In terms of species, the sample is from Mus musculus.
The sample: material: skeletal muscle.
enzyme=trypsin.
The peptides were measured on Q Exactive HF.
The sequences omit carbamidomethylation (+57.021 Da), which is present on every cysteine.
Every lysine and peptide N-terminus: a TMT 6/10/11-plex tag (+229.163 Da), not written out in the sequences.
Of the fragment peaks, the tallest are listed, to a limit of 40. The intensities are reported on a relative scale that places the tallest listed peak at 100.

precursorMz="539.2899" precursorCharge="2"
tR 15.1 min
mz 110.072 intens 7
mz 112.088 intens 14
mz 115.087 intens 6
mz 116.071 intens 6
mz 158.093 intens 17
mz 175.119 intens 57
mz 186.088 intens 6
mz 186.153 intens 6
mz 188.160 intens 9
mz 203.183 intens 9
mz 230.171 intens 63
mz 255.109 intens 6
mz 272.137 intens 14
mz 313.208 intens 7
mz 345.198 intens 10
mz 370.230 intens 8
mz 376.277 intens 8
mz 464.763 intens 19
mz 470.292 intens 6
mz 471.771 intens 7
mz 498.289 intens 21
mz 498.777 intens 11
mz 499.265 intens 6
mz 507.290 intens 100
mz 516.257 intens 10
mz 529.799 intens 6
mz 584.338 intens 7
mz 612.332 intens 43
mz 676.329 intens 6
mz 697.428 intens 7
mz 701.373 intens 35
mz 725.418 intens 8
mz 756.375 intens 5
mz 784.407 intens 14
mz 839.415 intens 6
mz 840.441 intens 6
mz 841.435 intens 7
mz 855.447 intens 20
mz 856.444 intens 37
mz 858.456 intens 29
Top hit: M[+15.9949]GQNLNR [secure]
Modifications: oxidation on M1; Formula: C40[13C]4H77N14[15N]O14S; Monoisotopic mass: 1076.5600 Da; Matched intensity: 58%; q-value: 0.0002; Protein's organism: Mus musculus; Neutral mass: 1076.565 Da
Fragment annotation:
| m/z | ion |
|---|---|
| 112.09 | imm R-NH3 |
| 158.09 | y1-NH3 |
| 175.12 | y1 |
| 230.17 | cleaved tag |
| 272.14 | y2-NH3 |
| 370.23 | b2-CH4SO |
| 498.29 | b3-CH4SO |
| 499.27 | y4-NH3 |
| 507.29 | p-CH4SO++ |
| 612.33 | b4-CH4SO |
| 676.33 | b4 |
| 701.37 | y6 |
| 725.42 | b5-CH4SO |